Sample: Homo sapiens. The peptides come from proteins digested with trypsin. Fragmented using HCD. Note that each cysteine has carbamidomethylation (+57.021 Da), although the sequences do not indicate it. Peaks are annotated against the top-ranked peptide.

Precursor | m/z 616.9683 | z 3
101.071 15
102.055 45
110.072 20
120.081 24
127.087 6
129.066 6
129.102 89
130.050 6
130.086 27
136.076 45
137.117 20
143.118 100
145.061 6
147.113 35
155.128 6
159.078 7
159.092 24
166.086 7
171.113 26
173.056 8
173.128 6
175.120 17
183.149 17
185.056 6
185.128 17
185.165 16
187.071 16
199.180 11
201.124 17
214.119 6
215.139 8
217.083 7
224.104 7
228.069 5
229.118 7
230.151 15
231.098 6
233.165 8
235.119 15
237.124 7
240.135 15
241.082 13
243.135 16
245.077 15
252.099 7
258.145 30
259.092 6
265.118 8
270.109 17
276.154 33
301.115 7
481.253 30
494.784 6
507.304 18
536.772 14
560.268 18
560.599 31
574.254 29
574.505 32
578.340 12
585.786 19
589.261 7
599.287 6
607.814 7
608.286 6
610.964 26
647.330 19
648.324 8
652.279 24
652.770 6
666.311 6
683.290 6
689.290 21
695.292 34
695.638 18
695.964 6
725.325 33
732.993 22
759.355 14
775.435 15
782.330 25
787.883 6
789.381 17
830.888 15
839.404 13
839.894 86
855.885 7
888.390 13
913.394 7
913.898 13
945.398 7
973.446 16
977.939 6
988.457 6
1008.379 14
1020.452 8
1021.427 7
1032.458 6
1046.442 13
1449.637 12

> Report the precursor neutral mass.
The m/z less the proton mass (1.00728), all multiplied by 3, is 1847.883 Da.

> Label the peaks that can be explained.
a(2) = 143.118 | y(1)-H2O = 129.102 | y(13)^2 = 839.894 | Imm-E = 102.055 | y(1) = 147.113 | y(2) = 276.154 | y(11)^2 = 725.325 | y(13)^3 iso1 = 560.599 | y(7)^2 = 481.253 | b(5)^2 = 258.145 | y(1)-NH3 = 130.086 | p-H2O^3 = 610.964 | b(2) = 171.113 | Imm-W = 159.092 | y(5) = 647.330 | y(13)^3 = 560.268 | y(12)^2 = 789.381 | y(13)-H2O^2 = 830.888 | y(6) = 775.435 | y(8)-H2O^2 = 536.772 | b(7) = 759.355 | b(8) = 888.390 | y(11) = 1449.637 | b(11)^2 = 666.311

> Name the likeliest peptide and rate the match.
AVTKDEDEWKELEQ(+0.98)K
Confidence: almost certain